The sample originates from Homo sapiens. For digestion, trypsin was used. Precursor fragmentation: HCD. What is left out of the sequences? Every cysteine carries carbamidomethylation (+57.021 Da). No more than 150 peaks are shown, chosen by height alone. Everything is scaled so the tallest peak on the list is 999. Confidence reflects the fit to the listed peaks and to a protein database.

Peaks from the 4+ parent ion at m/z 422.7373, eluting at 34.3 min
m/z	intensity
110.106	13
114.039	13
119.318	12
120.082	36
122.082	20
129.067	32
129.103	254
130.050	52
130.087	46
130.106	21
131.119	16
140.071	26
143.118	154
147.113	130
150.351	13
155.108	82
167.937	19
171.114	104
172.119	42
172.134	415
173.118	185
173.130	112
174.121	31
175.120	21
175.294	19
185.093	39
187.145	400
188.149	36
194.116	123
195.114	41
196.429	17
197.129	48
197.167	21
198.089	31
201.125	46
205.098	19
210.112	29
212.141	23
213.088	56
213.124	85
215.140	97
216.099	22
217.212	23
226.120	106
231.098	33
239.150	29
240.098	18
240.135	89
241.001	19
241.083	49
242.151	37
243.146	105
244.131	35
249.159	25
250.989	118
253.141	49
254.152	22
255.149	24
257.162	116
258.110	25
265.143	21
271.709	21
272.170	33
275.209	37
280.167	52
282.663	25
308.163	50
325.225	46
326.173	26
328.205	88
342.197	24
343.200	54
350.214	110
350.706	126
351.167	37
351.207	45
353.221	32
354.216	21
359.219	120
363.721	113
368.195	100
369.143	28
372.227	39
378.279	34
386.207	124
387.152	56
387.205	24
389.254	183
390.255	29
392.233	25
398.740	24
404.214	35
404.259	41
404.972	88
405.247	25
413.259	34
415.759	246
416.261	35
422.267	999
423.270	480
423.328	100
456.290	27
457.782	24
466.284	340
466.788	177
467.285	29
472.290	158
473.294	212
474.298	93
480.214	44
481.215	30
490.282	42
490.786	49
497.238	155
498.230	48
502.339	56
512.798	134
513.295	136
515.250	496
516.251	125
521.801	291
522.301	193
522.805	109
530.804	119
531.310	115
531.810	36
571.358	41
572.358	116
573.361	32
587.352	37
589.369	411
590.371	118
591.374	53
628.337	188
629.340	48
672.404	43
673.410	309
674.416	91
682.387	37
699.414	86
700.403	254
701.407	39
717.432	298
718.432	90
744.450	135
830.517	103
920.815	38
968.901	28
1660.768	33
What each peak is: y1 +K at 147.113 | y2 +K at 275.209 | y3 +N at 389.254 | y4 +I at 502.339 | y5 +S at 589.369 | y5+++ at 197.129 | y6 +Q at 717.432 | y6++ at 359.219 | y7 +L at 830.517 | y7++ at 415.759 | y8++ +T at 466.284 | y9++ +E at 530.804 | y10++ +L at 587.352 | b2 +KQ at 257.162 | b3 +E at 386.207 | b4 +E at 515.250 | b5 +L at 628.337 | y1-H2O at 129.103 | y1-NH3 at 130.087 | y3-NH3 at 372.227 | y5-H2O at 571.358 | y6-H2O at 699.414 | y6-NH3 at 700.403 | y6-H2O++ at 350.214 | y6-NH3++ at 350.706 | y9-H2O++ at 521.801 | b2-H2O at 239.150 | b2-NH3 at 240.135 | b2-H2O++ at 120.082 | b3-H2O at 368.195 | b3-NH3++ at 185.093 | b4-H2O at 497.238 | b4-NH3 at 498.230 | internal SI-CO at 173.130 | internal TL-CO at 187.145 | internal QS-H2O at 198.089 | internal SI at 201.125 | internal ET-H2O at 213.088 | internal TL at 215.140 | internal QS at 216.099 | internal ET at 231.098 | internal QE-H2O at 240.098 | internal LQ at 242.151 | internal NK at 243.146 | internal QE at 258.110 | internal TLQ at 343.200 | internal QEE-H2O at 369.143 | internal QEE at 387.152 | y1-H2O M+1 at 130.106 | internal TL-CO M+1 at 188.149 | y6-NH3++ M+1 at 351.207 | y3 M+1 at 390.255 | y7++ M+1 at 416.261 | y8++ M+1 at 466.788 | b4 M+1 at 516.251 | y9-H2O++ M+1 at 522.301 | y9-H2O++ M+2 at 522.805 | y9++ M+1 at 531.310 | y9++ M+2 at 531.810 | y5 M+1 at 590.371 | y5 M+2 at 591.374 | b5 M+1 at 629.340 | y6-NH3 M+1 at 701.407 | y6 M+1 at 718.432
ID: KQEELETLQSINKK (0.99)
Mods: none | Chemical formula: C72H126N20O26 | Theoretical neutral mass: 1686.9152 Da | Explained intensity: 53% | Backbone bonds with an ion: 12 of 13 | Source protein: Calcium-binding and coiled-coil domain-containing protein 2 (CALCOCO2, Q13137) | Location: 180-193 | Taxon: Homo sapiens | Neutral mass: 1686.920 Da | Stretches of unproven order: K1-Q2